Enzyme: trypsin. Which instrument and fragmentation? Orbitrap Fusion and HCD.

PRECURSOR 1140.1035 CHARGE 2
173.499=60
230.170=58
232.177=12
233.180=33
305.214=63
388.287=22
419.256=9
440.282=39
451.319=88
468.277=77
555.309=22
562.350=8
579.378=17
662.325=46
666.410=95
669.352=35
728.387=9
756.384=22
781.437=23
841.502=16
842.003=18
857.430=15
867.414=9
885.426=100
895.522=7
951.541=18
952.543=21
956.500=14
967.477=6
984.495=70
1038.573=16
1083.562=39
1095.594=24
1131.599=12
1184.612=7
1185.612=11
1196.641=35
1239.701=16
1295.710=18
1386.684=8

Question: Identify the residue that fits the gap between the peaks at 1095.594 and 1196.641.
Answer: The spacing comes out at 101.047. That corresponds to threonine (T), residue mass 101.048.

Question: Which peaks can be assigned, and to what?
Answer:
451.319 y1
579.378 y2
666.410 y3
781.437 y4
951.541 y6
1038.573 y7
1095.594 y8
1196.641 y9
1295.710 y10
468.277 b1
555.309 b2
669.352 b3
756.384 b4
885.426 b5
984.495 b6
1083.562 b7
1184.612 b8
562.350 y2-NH3
867.414 b5-H2O
967.477 b6-NH3
440.282 a1
728.387 a4
857.430 a5
956.500 a6
1131.599 parent-NH3^2
305.214 tag ion
952.543 y6 iso1

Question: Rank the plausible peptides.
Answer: (tmtpro)-YSNSEVVTGSGLDSQK(tmtpro) - confident

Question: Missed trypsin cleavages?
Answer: The peptide contains none.